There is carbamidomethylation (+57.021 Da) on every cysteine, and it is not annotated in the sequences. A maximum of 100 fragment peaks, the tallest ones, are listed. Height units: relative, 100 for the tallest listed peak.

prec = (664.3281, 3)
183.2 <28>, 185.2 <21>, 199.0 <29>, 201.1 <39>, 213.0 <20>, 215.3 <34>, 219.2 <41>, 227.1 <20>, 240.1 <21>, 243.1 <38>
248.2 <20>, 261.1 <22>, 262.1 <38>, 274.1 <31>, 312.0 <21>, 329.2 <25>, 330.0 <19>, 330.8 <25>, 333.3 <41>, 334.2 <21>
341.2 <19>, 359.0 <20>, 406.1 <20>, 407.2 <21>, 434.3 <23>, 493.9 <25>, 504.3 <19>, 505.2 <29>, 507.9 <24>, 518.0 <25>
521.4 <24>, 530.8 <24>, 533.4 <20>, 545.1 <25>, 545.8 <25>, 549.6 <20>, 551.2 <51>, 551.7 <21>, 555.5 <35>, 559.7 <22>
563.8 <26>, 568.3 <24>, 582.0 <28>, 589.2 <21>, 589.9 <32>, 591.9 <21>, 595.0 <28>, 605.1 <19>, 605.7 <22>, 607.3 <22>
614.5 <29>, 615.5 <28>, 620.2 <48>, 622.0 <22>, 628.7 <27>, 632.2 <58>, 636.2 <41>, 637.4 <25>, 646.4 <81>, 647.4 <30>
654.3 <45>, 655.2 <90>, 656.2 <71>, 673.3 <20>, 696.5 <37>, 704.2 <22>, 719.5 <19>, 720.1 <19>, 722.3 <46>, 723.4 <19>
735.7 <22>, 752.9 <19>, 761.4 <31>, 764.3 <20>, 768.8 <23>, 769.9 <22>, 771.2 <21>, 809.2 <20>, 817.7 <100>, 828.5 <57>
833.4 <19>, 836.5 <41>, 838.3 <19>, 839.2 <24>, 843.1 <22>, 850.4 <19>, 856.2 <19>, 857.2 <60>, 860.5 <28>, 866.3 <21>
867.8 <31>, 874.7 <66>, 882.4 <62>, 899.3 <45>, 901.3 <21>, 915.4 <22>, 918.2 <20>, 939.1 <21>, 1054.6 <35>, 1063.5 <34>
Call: QQTPPGLCPLAGN(deam)SVHADK (highly likely, 95%)
Modified residues: deamidation on N13 | Formula: C84H135N25O29S | Precursor error: +2.3 ppm | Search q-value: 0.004 | Protein match: Oligoribonuclease, mitochondrial (Rexo2, Q9D8S4) | Position in protein: 130-148 | Protein's organism: Mus musculus | Observed mass: 1989.962 Da | Residues the ladder does not order: P5-L7, P9-L10, G12-V15, D18-K19
Matched peaks: 262.1 (y2); 333.3 (y3); 828.5 (y8); 899.3 (y9); 555.5 (y11^2); 768.8 (y15^2); 817.7 (y16^2); 867.8 (y17^2); 722.3 (b7); 882.4 (b8); 761.4 (b15^2); 240.1 (b2-NH3); 723.4 (b7+i)

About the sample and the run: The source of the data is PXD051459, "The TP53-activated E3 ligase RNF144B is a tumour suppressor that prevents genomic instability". Sampled organism(s): Mus musculus. Conditions of this sample: material: oncogene-expressing (E1A, HRas G12V) mouse embryonic fibroblasts; genotype: control shRNA (Renilla); medium: DMEM with 10% FBS. Peptides were produced with trypsin as the protease. Acquisition: HCD on Orbitrap Eclipse. Low-resolution MS/MS; allow 0.5 m/z on fragment masses.